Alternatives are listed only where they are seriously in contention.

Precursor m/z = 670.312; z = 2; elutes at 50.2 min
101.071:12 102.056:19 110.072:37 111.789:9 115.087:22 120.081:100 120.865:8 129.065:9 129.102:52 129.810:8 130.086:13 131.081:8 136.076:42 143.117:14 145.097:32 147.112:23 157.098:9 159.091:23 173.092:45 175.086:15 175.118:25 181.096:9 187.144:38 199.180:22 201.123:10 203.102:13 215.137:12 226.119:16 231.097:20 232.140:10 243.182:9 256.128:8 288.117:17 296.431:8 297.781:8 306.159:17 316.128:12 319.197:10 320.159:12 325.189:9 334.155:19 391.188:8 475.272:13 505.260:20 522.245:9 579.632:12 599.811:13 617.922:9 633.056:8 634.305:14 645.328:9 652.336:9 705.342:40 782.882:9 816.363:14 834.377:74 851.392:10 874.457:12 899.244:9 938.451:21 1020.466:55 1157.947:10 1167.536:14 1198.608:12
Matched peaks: {"147.11": "y1 +K", "319.20": "y3 +TA", "505.26": "y5 +GE", "634.31": "y6 +E", "705.34": "y7 +A", "834.38": "y8 +E", "1020.47": "y9 +W", "1167.54": "y10 +F", "173.09": "b2 +TA", "320.16": "b3 +F", "129.10": "y1-H2O", "130.09": "y1-NH3", "201.12": "y2-NH3", "816.36": "y8-H2O", "145.10": "a2", "203.10": "internal ET-CO", "231.10": "internal ET", "288.12": "internal GET", "306.16": "internal FW-CO", "316.13": "internal WE", "334.16": "internal FW", "102.06": "imm(E)", "120.08": "imm(F)", "159.09": "imm(W)"}
Ranking: {"TAFWEAEGETAK": 0.99}
PTMs: none
Formula: C60H86N14O21
Monoisotopic mass: 1338.6092 Da
Backbone bonds with an ion: 8 of 11
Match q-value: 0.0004
Precursor neutral mass: 1338.609 Da
Order not fixed by the main ion series: T1-A2, G8-E9, T10-A11

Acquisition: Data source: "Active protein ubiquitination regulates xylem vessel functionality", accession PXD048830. The sample material stems from Arabidopsis thaliana. Digestion of the proteins employed trypsin. Recorded with HCD fragmentation (instrument: Q Exactive Plus).